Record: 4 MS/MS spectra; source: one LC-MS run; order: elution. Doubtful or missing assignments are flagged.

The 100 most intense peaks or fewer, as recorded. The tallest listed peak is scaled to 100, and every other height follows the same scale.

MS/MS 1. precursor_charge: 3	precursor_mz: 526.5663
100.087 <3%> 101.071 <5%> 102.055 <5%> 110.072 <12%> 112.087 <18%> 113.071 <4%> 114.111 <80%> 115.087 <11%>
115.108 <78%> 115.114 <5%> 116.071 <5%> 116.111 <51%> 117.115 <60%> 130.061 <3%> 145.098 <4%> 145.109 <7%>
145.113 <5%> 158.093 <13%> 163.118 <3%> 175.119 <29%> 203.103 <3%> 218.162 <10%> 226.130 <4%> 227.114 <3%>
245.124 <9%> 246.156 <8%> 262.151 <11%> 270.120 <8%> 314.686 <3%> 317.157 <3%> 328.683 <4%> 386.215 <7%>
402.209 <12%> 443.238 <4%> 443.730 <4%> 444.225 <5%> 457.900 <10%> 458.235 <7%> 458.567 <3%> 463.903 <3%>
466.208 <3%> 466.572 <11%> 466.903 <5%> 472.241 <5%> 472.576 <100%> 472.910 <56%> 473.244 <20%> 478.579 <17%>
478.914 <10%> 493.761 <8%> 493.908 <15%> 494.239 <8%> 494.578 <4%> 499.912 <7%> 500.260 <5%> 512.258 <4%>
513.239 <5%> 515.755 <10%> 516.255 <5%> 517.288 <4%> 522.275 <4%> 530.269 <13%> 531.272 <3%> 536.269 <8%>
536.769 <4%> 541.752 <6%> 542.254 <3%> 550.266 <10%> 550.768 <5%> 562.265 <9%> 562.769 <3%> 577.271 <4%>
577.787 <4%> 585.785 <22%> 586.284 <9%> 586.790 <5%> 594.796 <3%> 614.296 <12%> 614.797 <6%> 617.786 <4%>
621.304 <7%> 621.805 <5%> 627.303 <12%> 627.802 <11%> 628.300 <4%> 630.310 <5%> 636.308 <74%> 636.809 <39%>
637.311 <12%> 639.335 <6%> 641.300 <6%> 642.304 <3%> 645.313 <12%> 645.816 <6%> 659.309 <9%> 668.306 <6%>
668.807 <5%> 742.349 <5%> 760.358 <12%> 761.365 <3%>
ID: (+144.10)-TAS(+79.97)GGRTEQGM(+15.99)SR
Probability correct: 99%
Formula: C54[13C]3H101N21[15N]O26PS
Precursor mass error: -1.0 ppm
Explained intensity: 42%
Residues whose order the peaks leave open: A2-Q9, G10-M11
Interpreted peaks:
y1+	175.119
y2+	262.151
y4+	466.208
b1+	246.156
y1-NH3+	158.093
y2-NH3+	245.124
y4-CH4SO+	402.209
y5-CH4SO+	530.269
y6-CH4SO+	659.309
y7-CH4SO+	760.358
y12-H3PO4++	617.786
b3-H3PO4+	386.215
b4-H3PO4+	443.238
b5-H3PO4+	500.260
b6-H3PO4++	328.683
b8-H3PO4++	443.730
b10-H3PO4++	536.269
a1+	218.162
precursor-H3PO4+++	493.908
Q immonium	101.071
E immonium	102.055
R-NH3 immonium	112.087
cleaved tag	145.109
tag reporter	114.111
tag reporter	115.108
tag reporter	115.114
tag reporter	116.111
tag reporter	117.115
precursor-H3PO4+++ M+1	494.239
y5-CH4SO+ M+1	531.272
b10-H3PO4++ M+1	536.769
y7-CH4SO+ M+1	761.365

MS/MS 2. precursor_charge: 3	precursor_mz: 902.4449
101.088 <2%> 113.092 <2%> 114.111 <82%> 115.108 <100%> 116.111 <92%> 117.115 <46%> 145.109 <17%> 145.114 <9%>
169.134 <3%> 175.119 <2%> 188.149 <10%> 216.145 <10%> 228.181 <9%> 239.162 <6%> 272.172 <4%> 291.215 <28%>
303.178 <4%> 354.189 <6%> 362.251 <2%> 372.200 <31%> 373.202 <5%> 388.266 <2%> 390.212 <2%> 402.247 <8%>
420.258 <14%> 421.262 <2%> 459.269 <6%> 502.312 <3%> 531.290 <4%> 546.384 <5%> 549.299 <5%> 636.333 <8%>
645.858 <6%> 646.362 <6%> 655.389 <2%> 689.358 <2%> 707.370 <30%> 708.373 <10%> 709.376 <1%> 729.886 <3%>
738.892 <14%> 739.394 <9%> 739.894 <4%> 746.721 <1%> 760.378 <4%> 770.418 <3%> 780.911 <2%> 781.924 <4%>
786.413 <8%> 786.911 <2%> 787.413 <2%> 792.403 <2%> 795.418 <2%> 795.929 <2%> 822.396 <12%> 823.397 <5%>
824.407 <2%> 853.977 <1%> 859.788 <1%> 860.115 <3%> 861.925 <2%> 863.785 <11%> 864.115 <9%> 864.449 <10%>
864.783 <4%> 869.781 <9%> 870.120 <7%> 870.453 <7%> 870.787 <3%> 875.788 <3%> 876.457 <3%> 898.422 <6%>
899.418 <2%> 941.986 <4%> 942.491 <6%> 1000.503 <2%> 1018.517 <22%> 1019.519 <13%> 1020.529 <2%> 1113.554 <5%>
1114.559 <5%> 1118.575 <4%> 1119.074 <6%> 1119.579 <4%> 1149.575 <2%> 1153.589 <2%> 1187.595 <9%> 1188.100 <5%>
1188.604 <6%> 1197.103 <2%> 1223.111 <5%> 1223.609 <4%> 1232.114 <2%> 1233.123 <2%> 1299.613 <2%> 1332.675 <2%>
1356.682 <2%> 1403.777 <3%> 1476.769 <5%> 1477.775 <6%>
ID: (+144.10)-ASS(+79.97)PSGK(+144.10)MDGEK(+144.10)PVDASEEK(+144.10)
Probability correct: 75%
Could also be: (+144.10)-ASSPS(+79.97)GK(+144.10)MDGEK(+144.10)PVDASEEK(+144.10) 20%
The fragments leave the site open.
Interpreted peaks (first sequence):
y1+	291.215
y2+	420.258
y3+	549.299
y4+	636.333
y5+	707.370
y5++	354.189
y6+	822.396
y8+	1018.517
y9++	645.858
y11+	1476.769
y11++	738.892
y13++	861.925
y17++	1118.575
b1+	216.145
b2+	303.178
y2-H2O+	402.247
y3-H2O+	531.290
y5-H2O+	689.358
y8-H2O+	1000.503
y11-H2O++	729.886
b3-H3PO4+	372.200
b12-H3PO4++	795.418
a1+	188.149
precursor-H3PO4+++	869.781
int GEK(+144.10)	459.269
int PSGK(+144.10)MD	760.378
cleaved tag	145.109
tag reporter	114.111
tag reporter	115.108
tag reporter	116.111
tag reporter	117.115
b3-H3PO4+ M+1	373.202
y2+ M+1	421.262
y9++ M+1	646.362
y5+ M+1	708.373
y5+ M+2	709.376
y11++ M+1	739.394
y11++ M+2	739.894
y6+ M+1	823.397
y6+ M+2	824.407
precursor-H3PO4+++ M+1	870.120
precursor-H3PO4+++ M+2	870.453
precursor-H3PO4+++ M+3	870.787
y8+ M+1	1019.519
y8+ M+2	1020.529
y17++ M+1	1119.074
y17++ M+2	1119.579
y11+ M+1	1477.775

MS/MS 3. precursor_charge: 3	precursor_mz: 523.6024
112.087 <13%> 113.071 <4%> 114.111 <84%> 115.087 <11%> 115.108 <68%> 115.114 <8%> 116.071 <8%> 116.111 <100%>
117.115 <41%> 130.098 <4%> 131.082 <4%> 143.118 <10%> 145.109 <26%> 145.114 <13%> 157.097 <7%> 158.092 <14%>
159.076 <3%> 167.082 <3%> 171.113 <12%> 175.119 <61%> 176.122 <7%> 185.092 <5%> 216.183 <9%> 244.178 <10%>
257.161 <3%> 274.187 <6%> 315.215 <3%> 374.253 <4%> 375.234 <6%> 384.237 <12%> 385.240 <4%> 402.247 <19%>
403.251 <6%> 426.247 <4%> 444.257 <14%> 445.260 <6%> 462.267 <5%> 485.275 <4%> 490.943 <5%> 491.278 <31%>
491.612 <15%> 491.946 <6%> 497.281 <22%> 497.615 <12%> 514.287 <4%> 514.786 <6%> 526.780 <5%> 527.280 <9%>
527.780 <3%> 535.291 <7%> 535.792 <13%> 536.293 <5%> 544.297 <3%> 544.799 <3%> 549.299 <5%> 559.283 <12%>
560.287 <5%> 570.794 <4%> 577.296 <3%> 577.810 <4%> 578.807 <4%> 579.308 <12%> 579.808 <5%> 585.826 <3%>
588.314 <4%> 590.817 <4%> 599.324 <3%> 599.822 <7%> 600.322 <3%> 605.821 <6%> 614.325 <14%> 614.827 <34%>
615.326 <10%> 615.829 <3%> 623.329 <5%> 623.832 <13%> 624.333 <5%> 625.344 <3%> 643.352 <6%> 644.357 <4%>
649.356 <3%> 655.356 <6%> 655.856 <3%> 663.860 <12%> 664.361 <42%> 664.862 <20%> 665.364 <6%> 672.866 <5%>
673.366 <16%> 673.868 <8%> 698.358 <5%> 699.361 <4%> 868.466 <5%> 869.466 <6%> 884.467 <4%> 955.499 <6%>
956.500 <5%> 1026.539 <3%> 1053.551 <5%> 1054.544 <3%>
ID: (+144.10)-VASPSGLRDS(+79.97)TVR
Probability correct: 60%
Could also be: (+144.10)-VASPS(+79.97)GLRDSTVR 20%; (+144.10)-VAS(+79.97)PSGLRDSTVR 15%
The fragments leave the site open.
Interpreted peaks (first sequence):
y1+	175.119
y2+	274.187
y3+	375.234
b1+	244.178
b2+	315.215
b3+	402.247
b6+	643.352
b9++	514.287
y1-NH3+	158.092
y2-NH3+	257.161
y4-H3PO4+	444.257
y5-H3PO4+	559.283
y10-H3PO4++	535.291
y11-H3PO4++	578.807
y12-H3PO4++	614.325
b3-H2O+	384.237
b11-H3PO4++	599.324
a1+	216.183
a3+	374.253
precursor-H3PO4+++	490.943
R-NH3 immonium	112.087
cleaved tag	145.109
tag reporter	114.111
tag reporter	115.108
tag reporter	115.114
tag reporter	116.111
tag reporter	117.115
y1+ M+1	176.122
b3-H2O+ M+1	385.240
b3+ M+1	403.251
y4-H3PO4+ M+1	445.260
y5-H3PO4+ M+1	560.287
b6+ M+1	644.357

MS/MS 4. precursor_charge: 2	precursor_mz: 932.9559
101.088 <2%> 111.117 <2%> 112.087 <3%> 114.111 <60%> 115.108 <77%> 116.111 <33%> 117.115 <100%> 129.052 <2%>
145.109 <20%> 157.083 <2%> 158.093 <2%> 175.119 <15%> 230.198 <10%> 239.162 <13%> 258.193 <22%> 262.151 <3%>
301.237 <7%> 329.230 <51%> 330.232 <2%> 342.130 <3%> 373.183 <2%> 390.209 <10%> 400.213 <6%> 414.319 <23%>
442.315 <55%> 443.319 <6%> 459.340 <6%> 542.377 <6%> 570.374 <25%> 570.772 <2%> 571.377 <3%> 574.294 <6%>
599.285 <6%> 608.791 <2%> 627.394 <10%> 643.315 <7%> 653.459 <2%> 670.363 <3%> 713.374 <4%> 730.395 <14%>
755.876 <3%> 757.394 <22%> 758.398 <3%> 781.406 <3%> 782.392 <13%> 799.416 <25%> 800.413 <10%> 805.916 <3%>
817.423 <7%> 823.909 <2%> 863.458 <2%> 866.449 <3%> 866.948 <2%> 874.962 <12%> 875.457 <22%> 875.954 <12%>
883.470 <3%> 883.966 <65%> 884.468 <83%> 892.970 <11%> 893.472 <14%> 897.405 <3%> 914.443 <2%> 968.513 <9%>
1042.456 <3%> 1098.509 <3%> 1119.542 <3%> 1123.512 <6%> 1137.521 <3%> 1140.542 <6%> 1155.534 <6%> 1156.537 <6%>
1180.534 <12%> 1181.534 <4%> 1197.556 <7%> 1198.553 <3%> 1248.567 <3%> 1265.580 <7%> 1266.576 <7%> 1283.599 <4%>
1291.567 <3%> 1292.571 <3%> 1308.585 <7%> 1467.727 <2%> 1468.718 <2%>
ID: (+144.10)-LAIQGPEDS(+79.97)PSRQSR
Probability correct: 99%
Formula: C71[13C]3H126N24[15N]O29P
Precursor mass error: +0.6 ppm
Explained intensity: 74%
Residues whose order the peaks leave open: P6-D8, P10-R12
Interpreted peaks:
y1+	175.119
y2+	262.151
y3+	390.209
y6+	730.395
b1+	258.193
b2+	329.230
b3+	442.315
b4+	570.374
b5+	627.394
b8+	968.513
y1-NH3+	158.093
y3-NH3+	373.183
y6-NH3+	713.374
y7-H3PO4+	799.416
y7-H3PO4++	400.213
y8-H3PO4+	914.443
y10-H3PO4+	1140.542
y10-H3PO4++	570.772
y11-H3PO4+	1197.556
y11-H3PO4++	599.285
a1+	230.198
a2+	301.237
a3+	414.319
a4+	542.377
precursor-H3PO4++	883.966
int PED	342.130
R-NH3 immonium	112.087
cleaved tag	145.109
tag reporter	114.111
tag reporter	115.108
tag reporter	116.111
tag reporter	117.115
b2+ M+1	330.232
b3+ M+1	443.319
b4+ M+1	571.377
y7-H3PO4+ M+1	800.413
precursor-H3PO4++ M+1	884.468
y11-H3PO4+ M+1	1198.553

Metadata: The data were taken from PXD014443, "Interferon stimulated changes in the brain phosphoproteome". In terms of species, the sample is from Mus musculus. Sample conditions: material: primary astrocytes; extract: singly phosphorylated peptides; fraction: 2. Digestion enzyme: trypsin. The instrument in this experiment was Q Exactive.